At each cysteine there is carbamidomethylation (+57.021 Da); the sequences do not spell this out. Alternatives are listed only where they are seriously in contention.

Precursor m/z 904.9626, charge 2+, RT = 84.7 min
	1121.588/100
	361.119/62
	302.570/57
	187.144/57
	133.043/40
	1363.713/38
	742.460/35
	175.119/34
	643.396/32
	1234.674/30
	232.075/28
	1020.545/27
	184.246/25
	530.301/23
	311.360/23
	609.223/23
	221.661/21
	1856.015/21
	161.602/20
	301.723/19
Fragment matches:
| m/z | ion |
|---|---|
| 175.119 | y1 +R |
| 530.301 | y4 +NQL |
| 643.396 | y5 +L |
| 742.460 | y6 +V |
| 1020.545 | y8 +DY |
| 1121.588 | y9 +T |
| 1234.674 | y10 +I |
| 1363.713 | y11 +E |
| 187.144 | a2 |
| 232.075 | CA internal |
| 361.119 | CAE internal |
| 133.043 | imm(C(cam)) |
Hits:
* TICAEITDYVLNQLR (prob. 99%)
Mods: only the fixed ones | Monoisotopic mass: 1807.9138 Da | Precursor error: -1.8 ppm | Explained intensity: 71% | Bond coverage: 8 of 14 | Protein match: Uncharacterized protein (ASPBRDRAFT_51720, A0A1L9UWX1)

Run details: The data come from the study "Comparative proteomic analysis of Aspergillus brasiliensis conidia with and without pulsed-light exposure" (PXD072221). Species sampled: Aspergillus brasiliensis CBS 101740. Experimental condition: strain: CBS 101740; material: conidia; treatment: untreated control; dose: 0 J/cm2. For digestion, trypsin was used. The spectra were recorded on Q Exactive HF.